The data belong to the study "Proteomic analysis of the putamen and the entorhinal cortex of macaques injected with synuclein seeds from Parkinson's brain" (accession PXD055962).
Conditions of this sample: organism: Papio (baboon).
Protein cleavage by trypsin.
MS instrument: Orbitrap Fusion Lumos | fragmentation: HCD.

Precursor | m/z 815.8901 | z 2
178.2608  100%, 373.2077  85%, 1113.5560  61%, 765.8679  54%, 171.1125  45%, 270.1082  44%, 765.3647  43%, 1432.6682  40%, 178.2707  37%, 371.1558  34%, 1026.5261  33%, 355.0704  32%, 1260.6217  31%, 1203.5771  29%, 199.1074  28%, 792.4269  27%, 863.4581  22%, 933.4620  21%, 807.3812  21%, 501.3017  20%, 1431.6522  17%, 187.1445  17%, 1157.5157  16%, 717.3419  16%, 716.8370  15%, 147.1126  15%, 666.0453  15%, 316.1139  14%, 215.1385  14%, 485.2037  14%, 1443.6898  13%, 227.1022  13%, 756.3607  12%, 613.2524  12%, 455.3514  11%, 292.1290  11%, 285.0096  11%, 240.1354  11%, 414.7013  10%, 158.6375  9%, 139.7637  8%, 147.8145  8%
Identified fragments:
m/z 147.1126: y1
m/z 171.1125: a2
m/z 199.1074: b2
m/z 227.1022: PE internal
m/z 270.1082: PGD internal
m/z 292.1290: YQ internal
m/z 371.1558: b4
m/z 373.2077: y3
m/z 485.2037: SYAY internal
m/z 501.3017: y4
m/z 716.8370: y12 2+
m/z 717.3419: y12 2+ M+1
m/z 756.3607: y13-H2O 2+
m/z 765.3647: y13 2+
m/z 765.8679: y13 2+ M+1
m/z 792.4269: y6
m/z 807.3812: precursor-NH3 2+
m/z 863.4581: y7
m/z 1026.5261: y8
m/z 1113.5560: y9
m/z 1260.6217: y10
m/z 1432.6682: y12
Leading candidate: TPGDFSYAYQKPEK [firm, 99%]
Molecular formula: C75H107N17O24
Error: -1.1 ppm
Cleavages seen: 10 of 13
Neutral mass: 1629.766 Da